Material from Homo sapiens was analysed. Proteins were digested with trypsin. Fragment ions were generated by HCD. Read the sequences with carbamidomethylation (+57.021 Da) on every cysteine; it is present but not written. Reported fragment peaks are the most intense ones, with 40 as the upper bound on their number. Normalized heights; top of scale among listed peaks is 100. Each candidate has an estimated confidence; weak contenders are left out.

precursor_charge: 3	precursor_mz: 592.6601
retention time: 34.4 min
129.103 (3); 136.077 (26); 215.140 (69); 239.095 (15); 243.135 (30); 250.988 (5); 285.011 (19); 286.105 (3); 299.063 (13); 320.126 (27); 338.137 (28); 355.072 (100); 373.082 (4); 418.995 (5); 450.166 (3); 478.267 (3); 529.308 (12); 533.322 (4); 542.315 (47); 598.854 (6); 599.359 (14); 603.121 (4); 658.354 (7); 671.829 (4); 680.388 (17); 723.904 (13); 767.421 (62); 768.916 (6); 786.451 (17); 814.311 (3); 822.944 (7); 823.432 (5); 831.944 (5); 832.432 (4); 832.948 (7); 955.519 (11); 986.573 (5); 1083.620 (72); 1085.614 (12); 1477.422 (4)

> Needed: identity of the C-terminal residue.
Lysine, K.

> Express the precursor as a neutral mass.
Using (m/z − 1.00728) × 3, the mass is 1774.958 Da.

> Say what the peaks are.
y4 529.31
y5 +E 658.35
y6 +K 786.45
y8 +SI 986.57
y9 +P 1083.62
y9++ 542.32
y10++ +L 598.85
y11++ +Y 680.39
y12++ +S 723.90
y13++ +S 767.42
y14++ +E 831.94
b2 +LE 243.14
y1-H2O 129.10
y14-H2O++ 822.94
y14-NH3++ 823.43
a2 215.14
int. SSY-H2O 320.13
int. SSY 338.14
imm(Y) 136.08

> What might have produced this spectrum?
LESSYLPSIKEPERK (almost certain, 99%)

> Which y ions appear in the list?
y4, y5, y6, y8, y9, y10, y11, y12, y13 and y14.

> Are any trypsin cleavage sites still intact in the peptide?
2, after K10 and R14.